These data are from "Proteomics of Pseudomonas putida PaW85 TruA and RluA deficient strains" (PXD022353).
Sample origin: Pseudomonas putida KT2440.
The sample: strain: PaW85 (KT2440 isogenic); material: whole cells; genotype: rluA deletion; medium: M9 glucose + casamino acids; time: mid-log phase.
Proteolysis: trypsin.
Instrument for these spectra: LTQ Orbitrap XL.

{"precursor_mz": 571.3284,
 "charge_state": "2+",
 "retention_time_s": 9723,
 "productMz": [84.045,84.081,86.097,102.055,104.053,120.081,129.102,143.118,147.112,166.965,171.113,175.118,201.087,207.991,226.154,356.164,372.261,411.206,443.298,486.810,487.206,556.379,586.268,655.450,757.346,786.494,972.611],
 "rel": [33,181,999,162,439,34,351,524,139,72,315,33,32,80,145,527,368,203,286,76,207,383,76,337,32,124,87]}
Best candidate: [-17.0265]-QLMMVIAPKK (near certain)
PTMs: cyclisation to pyroglutamate on the N-terminus
Calculated mass: 1140.6399 Da
Protein match: Translation initiation factor IF-3 (infC, Q88K26)
Residues: 172-181
Organism: Pseudomonas putida
Neutral mass: 1140.642 Da
Order not fixed by the main ion series: Q1-M3, P8-K9
Interpreted peaks: 84.045 (a1) | 84.081 (imm K-NH3) | 86.097 (imm L/I) | 104.053 (imm M) | 129.102 (y1-H2O) | 147.112 (y1) | 226.154 (internal PK) | 356.164 (b3) | 372.261 (y3) | 443.298 (y4) | 487.206 (b4) | 556.379 (y5) | 586.268 (b5) | 655.450 (y6) | 786.494 (y7)